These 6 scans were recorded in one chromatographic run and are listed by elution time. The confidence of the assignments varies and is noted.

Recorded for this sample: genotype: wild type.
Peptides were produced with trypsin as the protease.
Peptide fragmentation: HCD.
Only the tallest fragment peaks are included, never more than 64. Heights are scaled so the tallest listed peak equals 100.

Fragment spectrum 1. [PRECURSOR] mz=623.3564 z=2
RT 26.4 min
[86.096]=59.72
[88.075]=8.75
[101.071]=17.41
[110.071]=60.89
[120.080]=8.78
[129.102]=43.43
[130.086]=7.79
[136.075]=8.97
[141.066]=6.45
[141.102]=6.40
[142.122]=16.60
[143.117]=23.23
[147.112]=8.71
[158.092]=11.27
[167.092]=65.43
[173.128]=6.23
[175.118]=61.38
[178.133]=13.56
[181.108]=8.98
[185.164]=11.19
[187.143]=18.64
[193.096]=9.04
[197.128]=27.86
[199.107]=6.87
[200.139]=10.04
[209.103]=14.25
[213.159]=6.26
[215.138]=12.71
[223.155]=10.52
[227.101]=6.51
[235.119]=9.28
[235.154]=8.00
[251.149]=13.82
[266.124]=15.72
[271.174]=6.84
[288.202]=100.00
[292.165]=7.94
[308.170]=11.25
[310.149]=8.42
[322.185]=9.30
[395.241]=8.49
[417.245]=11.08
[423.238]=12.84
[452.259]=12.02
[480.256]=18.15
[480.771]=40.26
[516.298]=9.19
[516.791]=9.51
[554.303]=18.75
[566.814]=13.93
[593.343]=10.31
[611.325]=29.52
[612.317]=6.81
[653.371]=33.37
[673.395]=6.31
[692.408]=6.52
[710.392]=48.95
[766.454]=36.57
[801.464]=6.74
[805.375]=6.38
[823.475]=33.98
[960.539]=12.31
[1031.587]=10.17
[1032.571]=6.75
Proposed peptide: ITAH(cam)LVHELR [75%] or other [25%]
Peak annotations: 288.202 = y2, 175.118 = y1, 110.071 = imm(H), 86.096 = imm(L/I), 480.771 = y7 2+, 766.454 = y6, 653.371 = y5, 197.128 = b2-H2O, 554.303 = y4, 187.143 = a2, 480.256 = b4, 266.124 = internal AH(cam), 566.814 = y9 2+, 215.138 = b2, 960.539 = y7, 452.259 = a4, 158.092 = y1-NH3, 308.170 = internal H(cam)L, 185.164 = internal LV-CO, 417.245 = y3, 593.343 = b5, 1031.587 = y8, 516.298 = y8 2+, 271.174 = y2-NH3, 692.408 = b6, 213.159 = internal LV

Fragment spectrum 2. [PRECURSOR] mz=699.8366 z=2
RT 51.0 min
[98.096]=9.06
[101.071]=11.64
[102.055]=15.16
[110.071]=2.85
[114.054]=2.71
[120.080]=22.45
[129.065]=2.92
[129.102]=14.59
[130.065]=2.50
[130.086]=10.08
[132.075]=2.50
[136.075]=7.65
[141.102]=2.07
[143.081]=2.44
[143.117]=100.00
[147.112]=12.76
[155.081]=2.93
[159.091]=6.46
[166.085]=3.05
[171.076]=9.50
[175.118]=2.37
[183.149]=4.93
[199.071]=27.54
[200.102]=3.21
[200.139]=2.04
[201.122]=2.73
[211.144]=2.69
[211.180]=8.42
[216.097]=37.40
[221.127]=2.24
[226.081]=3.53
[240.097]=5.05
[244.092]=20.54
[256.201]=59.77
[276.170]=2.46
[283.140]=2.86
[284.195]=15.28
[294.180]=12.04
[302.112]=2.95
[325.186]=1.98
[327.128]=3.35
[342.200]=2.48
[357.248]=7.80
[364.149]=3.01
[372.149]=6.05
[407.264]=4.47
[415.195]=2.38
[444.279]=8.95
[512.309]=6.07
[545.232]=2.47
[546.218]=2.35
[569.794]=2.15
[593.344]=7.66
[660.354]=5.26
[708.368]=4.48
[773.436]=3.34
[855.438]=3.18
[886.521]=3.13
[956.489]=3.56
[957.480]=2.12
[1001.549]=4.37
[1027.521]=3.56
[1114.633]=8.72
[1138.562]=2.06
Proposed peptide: (cam)-GEQATFDWLFK [70%] or other [30%]
Peak annotations: 216.097 = a2, 120.080 = imm(F), 244.092 = b2, 102.055 = imm(E), 129.102 = y1-H2O, 147.112 = y1, 294.180 = y2, 101.071 = imm(Q), 130.086 = y1-NH3, 593.344 = y4, 159.091 = imm(W), 372.149 = b3, 708.368 = y5, 407.264 = y3, 956.489 = y7, 1027.521 = y8, 226.081 = b2-H2O, 855.438 = y6, 364.149 = internal TFD, 276.170 = y2-H2O, 415.195 = internal DWL, 1138.562 = y9-NH3

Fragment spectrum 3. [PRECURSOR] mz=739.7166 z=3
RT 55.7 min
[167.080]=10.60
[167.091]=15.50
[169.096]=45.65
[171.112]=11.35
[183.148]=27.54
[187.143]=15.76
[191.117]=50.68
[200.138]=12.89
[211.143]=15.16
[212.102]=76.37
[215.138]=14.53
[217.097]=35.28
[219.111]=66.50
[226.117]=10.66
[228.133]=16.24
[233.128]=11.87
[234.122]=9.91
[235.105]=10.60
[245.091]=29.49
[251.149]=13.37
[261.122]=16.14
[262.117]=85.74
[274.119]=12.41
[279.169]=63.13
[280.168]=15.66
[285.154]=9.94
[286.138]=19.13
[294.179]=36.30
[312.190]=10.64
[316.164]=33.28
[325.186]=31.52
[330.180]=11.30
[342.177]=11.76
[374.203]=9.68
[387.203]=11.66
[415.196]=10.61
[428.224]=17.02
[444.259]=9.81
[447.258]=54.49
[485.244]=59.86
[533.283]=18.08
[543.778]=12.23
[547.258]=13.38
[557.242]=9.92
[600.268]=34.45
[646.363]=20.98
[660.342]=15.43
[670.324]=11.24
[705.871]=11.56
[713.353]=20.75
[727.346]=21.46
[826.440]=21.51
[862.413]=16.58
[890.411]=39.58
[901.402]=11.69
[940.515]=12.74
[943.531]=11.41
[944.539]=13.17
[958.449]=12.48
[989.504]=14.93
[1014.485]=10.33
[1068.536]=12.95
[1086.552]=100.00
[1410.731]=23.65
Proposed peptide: FNLGLDFPNLPYLIDGSH(cam)K [70%] or other [30%]
Peak annotations: 1086.552 = y9, 262.117 = b2, 485.244 = y4, 600.268 = y5, 325.186 = internal PNL, 245.091 = b2-NH3, 1410.731 = y12, 826.440 = y7, 713.353 = y6, 286.138 = internal GLD, 428.224 = y3, 660.342 = b6, 989.504 = y8, 1068.536 = y9-H2O, 543.778 = y9 2+, 705.871 = y12 2+, 415.196 = b4-NH3, 285.154 = internal NLG, 234.122 = a2, 374.203 = internal LPY

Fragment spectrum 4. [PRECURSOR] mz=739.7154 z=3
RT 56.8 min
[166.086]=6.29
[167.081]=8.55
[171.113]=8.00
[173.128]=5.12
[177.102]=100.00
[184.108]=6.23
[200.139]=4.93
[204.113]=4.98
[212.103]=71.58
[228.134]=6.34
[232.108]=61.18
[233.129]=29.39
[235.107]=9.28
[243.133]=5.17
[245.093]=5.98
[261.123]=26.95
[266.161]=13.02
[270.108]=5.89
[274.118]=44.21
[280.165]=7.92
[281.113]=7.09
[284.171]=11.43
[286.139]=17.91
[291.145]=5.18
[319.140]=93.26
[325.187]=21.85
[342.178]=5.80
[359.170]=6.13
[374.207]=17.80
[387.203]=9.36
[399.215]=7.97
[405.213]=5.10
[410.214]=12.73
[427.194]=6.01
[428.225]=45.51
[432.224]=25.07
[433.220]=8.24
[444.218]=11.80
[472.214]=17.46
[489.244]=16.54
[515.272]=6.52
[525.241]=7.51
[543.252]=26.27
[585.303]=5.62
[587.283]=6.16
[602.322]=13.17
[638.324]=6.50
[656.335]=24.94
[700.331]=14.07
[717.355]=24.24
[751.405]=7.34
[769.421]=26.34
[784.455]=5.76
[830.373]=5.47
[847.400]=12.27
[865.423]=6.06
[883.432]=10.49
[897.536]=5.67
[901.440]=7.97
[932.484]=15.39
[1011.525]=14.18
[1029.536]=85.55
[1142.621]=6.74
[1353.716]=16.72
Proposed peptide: (cam)-FNLGLDFPNLPYLIDGSHK [75%] or other [25%]
Peak annotations: 177.102 = a1, 319.140 = b2, 1029.536 = y9, 212.103 = internal PN, 428.225 = y4, 233.129 = internal PY-CO, 261.123 = internal PY, 769.421 = y7, 543.252 = y5, 432.224 = b3, 656.335 = y6, 717.355 = b6, 325.187 = internal PNL, 286.139 = internal GLD, 374.207 = internal LPY, 472.214 = b4-NH3, 1353.716 = y12, 489.244 = b4, 932.484 = y8, 1011.525 = y9-H2O, 700.331 = b6-NH3, 602.322 = internal PYLID, 266.161 = y2-H2O, 410.214 = y4-H2O, 847.400 = b7-NH3, 284.171 = y2, 171.113 = internal LG, 525.241 = y5-H2O, 751.405 = y7-H2O, 1142.621 = y10, 515.272 = y9 2+, 638.324 = y6-H2O, 228.134 = internal NL, 184.108 = internal PN-CO, 359.170 = internal FPN, 585.303 = b5-NH3, 291.145 = a2, 200.139 = internal NL-CO

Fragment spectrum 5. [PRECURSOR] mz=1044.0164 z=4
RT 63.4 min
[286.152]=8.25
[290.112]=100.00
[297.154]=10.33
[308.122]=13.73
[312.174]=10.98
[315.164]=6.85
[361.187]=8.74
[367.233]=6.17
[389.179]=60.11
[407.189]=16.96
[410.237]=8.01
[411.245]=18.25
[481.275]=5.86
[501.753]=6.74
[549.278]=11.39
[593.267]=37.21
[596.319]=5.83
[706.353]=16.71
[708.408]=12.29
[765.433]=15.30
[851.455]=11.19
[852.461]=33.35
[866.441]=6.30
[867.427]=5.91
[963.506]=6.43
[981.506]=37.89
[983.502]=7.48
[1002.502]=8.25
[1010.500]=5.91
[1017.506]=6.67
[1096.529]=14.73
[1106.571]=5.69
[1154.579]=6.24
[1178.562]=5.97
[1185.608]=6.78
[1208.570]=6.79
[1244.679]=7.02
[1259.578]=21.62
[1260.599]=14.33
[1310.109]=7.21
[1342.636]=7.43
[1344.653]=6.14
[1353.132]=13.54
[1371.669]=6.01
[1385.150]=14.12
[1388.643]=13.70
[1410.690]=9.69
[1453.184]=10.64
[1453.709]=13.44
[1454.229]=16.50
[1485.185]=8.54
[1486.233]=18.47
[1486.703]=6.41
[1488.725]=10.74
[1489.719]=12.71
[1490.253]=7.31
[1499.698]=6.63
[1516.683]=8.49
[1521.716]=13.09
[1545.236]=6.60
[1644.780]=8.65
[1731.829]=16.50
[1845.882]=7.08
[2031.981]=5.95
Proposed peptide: (cam)-YSVWIGGSILASLSTFQQM(ox)WISKQEYDESGPSIVHR [70%] or other [30%]
Peak annotations: 290.112 = b2-H2O, 389.179 = b3-H2O, 981.506 = y9, 593.267 = b4, 852.461 = y8, 1259.578 = y11, 411.245 = y3, 407.189 = b3, 706.353 = b5, 1731.829 = y15, 765.433 = y7, 1096.529 = y10, 1385.150 = y23 2+, 308.122 = b2, 1388.643 = y12, 1353.132 = y23-CH4SO 2+, 708.408 = y6, 312.174 = y2, 1644.780 = y14, 1485.185 = y25 2+, 1516.683 = y13, 1002.502 = b9-H2O, 286.152 = internal VW, 315.164 = internal IGGS, 1208.570 = y20-H2O 2+, 963.506 = y9-H2O

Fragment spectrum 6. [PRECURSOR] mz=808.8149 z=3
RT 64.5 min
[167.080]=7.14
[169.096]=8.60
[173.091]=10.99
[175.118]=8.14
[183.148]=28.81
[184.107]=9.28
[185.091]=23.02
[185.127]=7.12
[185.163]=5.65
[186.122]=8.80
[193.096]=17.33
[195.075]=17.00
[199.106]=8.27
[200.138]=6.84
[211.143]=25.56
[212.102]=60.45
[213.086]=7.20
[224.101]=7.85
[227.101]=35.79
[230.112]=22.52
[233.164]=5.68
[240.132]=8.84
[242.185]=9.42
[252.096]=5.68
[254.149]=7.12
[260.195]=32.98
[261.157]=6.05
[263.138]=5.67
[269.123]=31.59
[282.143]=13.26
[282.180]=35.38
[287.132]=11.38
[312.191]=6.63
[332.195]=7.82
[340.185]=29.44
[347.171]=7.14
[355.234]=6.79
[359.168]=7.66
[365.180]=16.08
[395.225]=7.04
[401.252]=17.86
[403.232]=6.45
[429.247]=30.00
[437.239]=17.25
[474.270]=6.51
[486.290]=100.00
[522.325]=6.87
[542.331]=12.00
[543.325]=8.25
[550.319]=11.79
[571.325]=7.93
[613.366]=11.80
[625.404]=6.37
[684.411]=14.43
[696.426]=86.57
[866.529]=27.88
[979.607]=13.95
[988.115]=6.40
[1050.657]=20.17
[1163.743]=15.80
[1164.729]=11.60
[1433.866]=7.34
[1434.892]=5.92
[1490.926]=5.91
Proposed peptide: (cam)-ATGYPLAFIAAKIALGIPLPEIK [40%] or other [60%]
Peak annotations: 486.290 = y4, 696.426 = y6, 212.102 = b2-H2O, 227.101 = internal PE, 282.180 = internal PLA, 260.195 = y2, 269.123 = b3-H2O, 429.247 = internal PLAF, 340.185 = internal LPE, 183.148 = internal PL-CO, 866.529 = y8, 211.143 = internal PL, 230.112 = b2, 1050.657 = y10, 437.239 = internal PLPE, 1163.743 = y11, 979.607 = y9, 542.331 = internal PLAFI, 613.366 = internal PLAFIA, 550.319 = internal PLPEI, 287.132 = b3, 242.185 = y2-H2O, 199.106 = internal PE-CO, 332.195 = internal LAF, 185.127 = internal LA, 200.138 = internal AK, 355.234 = internal IALG, 403.232 = internal AFIA, 988.115 = y19 2+, 261.157 = internal FI, 233.164 = internal FI-CO